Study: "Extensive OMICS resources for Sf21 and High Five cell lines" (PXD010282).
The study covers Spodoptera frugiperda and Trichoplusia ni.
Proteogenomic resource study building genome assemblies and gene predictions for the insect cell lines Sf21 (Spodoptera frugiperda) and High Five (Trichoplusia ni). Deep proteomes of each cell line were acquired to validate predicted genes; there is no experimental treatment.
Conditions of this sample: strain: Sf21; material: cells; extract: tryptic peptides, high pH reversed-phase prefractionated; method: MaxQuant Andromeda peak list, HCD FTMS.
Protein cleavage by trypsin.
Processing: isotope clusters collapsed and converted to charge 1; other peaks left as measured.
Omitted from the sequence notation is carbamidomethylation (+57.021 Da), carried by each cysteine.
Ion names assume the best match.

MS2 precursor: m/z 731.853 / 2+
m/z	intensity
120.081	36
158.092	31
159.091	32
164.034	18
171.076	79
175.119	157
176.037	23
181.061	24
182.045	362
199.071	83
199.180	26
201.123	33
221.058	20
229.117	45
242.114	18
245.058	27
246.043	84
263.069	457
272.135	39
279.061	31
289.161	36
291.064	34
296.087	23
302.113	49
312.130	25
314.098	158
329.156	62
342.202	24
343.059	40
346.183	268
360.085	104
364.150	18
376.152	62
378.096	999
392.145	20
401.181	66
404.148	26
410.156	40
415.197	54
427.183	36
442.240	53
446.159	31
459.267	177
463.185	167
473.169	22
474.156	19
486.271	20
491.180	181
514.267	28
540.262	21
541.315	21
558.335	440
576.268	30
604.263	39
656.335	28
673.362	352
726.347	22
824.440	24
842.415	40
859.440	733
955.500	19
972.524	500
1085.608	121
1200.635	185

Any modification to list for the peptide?
Yes. Modification entry: oxidation on M2.

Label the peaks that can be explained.
175.119 → y1
289.161 → y2
346.183 → y3
459.267 → y4
558.335 → y5
673.362 → y6
859.440 → y7
972.524 → y8
1085.608 → y9
1200.635 → y10
263.069 → b2
378.096 → b3
491.180 → b4
604.263 → b5
158.092 → y1-NH3
272.135 → y2-NH3
329.156 → y3-NH3
442.240 → y4-NH3
656.335 → y6-NH3
842.415 → y7-NH3
955.500 → y8-NH3
199.071 → b2-CH4SO
245.058 → b2-H2O
314.098 → b3-CH4SO
360.085 → b3-H2O
427.183 → b4-CH4SO
473.169 → b4-H2O
540.262 → b5-CH4SO
726.347 → b6-CH4SO
463.185 → a4
576.268 → a5
201.123 → internal DL-CO
229.117 → internal DL
302.113 → internal WD
342.202 → internal DLL
376.152 → internal M(ox)DL
401.181 → internal WDV
415.197 → internal LWD
514.267 → internal LWDV
159.091 → W immonium

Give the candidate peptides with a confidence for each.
{"DM(ox)DLLWDVIGNR": "99%"}

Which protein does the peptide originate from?
NADPH--cytochrome P450 reductase (LOC118266656, A0A9R0EID6, Spodoptera frugiperda), residues 623 to 634 (other genes whose proteins hold it: 1).

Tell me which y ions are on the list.
y1, y2, y3, y4, y5, y6, y7, y8, y9 and y10.

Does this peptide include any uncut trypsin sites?
No missed sites.

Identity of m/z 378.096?
The m/z 378.096 peak is b3, meaning the first 3 residues (DMD), charge 1+.